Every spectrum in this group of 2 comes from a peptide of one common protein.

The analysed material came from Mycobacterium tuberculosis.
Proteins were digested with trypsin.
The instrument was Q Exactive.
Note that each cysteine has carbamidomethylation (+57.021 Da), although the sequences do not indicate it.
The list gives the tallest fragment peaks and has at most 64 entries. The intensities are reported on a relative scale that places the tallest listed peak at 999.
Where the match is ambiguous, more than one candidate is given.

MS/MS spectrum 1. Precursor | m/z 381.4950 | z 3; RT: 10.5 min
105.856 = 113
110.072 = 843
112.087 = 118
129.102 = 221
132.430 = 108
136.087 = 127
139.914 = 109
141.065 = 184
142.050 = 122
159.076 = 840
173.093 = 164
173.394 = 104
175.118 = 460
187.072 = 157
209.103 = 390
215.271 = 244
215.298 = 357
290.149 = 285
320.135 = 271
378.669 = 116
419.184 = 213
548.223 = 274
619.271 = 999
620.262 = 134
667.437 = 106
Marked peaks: 110.072 [Imm-H]; 112.087 [Imm-R-NH3]; 159.076 [a(2)]; 175.118 [y(1)]; 187.072 [b(2)]; 209.103 [internal AH]; 290.149 [y(2)]; 378.669 [y(6)++]; 419.184 [y(3)]; 548.223 [y(4)]; 619.271 [y(5)]
Best candidate: DAEAHAEEDR [very strong, 99%]

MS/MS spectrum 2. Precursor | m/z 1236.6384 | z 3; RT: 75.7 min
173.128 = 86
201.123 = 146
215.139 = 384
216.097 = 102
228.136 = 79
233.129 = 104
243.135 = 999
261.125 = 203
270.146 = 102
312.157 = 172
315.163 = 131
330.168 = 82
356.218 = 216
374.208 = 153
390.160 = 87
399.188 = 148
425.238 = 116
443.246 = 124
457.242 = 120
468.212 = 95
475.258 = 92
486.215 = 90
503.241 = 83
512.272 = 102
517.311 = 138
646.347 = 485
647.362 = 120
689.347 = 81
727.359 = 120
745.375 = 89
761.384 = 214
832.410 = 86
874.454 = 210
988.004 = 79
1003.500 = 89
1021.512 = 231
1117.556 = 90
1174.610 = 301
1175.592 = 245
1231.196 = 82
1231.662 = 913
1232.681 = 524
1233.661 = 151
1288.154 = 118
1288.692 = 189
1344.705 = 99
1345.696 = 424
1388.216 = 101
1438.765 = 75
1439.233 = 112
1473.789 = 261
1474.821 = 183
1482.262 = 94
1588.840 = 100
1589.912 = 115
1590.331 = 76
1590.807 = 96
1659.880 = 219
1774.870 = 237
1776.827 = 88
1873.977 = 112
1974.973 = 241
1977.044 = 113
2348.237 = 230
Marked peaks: 173.128 [internal LS-CO]; 201.123 [internal LS]; 215.139 [a(2)]; 216.097 [internal SQ]; 243.135 [b(2)]; 315.163 [y(5)-NH3++]; 356.218 [b(3)]; 374.208 [internal LPY]; 390.160 [internal SSSQ]; 425.238 [b(4)-H2O]; 443.246 [b(4)]; 486.215 [internal LDEQ]; 512.272 [b(5)-H2O]; 517.311 [y(4)]; 646.347 [y(5)]; 689.347 [internal PYITVD]; 727.359 [b(7)-H2O]; 745.375 [b(7)]; 761.384 [y(6)]; 832.410 [b(8)]; 874.454 [y(7)]; 988.004 [y(17)++]; 1003.500 [y(8)-H2O]; 1021.512 [y(8)]; 1117.556 [y(19)-NH3++]; 1174.610 [y(20)++]; 1231.662 [y(10)]; 1288.154 [y(22)++]; 1344.705 [y(23)++]; 1345.696 [y(11)]; 1388.216 [y(24)++]; 1438.765 [y(25)++]; 1473.789 [y(12)]; 1482.262 [y(26)++]; 1588.840 [y(13)]; 1659.880 [y(14)]; 1774.870 [y(15)]; 1873.977 [y(16)]; 1974.973 [y(17)]; 2348.237 [y(20)]
Best candidate: IELSSSQSTSINLPYITVDADKNPLFLDEQLTR [very strong, 99%]

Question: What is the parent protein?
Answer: Chaperone protein DnaK (dnaK, P9WMJ9).

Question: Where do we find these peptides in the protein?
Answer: IELSSSQSTSINLPYITVDADKNPLFLDEQLTR (243-275), DAEAHAEEDR (492-501).

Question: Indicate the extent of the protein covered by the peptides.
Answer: Together they cover 43 out of 625 residues (7%).